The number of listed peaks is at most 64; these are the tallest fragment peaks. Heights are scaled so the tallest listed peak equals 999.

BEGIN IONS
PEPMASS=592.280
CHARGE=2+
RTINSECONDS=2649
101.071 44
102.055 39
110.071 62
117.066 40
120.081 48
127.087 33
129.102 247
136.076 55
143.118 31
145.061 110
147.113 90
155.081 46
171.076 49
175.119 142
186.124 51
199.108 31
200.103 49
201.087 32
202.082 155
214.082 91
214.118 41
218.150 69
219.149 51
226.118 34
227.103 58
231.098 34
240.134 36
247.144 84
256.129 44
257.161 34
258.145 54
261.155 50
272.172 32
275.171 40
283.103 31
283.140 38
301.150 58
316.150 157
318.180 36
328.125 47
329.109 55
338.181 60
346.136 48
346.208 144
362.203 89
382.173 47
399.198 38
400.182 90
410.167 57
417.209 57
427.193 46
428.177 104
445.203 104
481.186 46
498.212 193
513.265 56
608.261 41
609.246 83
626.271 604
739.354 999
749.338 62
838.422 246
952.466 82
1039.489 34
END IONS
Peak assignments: 175.119 y1 +R, 338.181 y2 +Y, 498.212 y3 +C(cam), 626.271 y4 +Q, 739.354 y5 +I, 838.422 y6 +V, 952.466 y7 +N, 1039.489 y8 +S, 145.061 b2 +GS, 346.136 b4 +SN, 445.203 b5 +V, 481.186 y3-NH3, 608.261 y4-H2O, 609.246 y4-NH3, 214.082 b3-H2O, 328.125 b4-H2O, 329.109 b4-NH3, 427.193 b5-H2O, 428.177 b5-NH3, 117.066 a2, 417.209 a5, 186.124 NV-CO internal, 202.082 SN internal, 214.118 NV internal, 283.140 SNV-H2O internal, 301.150 SNV internal, 101.071 imm Q, 136.076 imm Y
Interpretation: GSSNVIQC(cam)YR (confident, 99%)
Modifications: carbamidomethylation on C8
Chemical formula: C48H78N16O17S
Bonds covered: 8 of 9
Protein: Actin-binding LIM protein 3 (ABLIM3, O94929)
Neutral mass: 1182.545 Da

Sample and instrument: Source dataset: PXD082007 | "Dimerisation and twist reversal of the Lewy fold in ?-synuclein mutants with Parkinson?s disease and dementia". The specimen is from Homo sapiens. The sample: material: brain; extract: sarkosyl-insoluble fraction; clinical group: Parkinson's disease; method: label-free LC-MS/MS, Q Exactive Plus. Digestion was done with trypsin. Acquired with HCD fragmentation.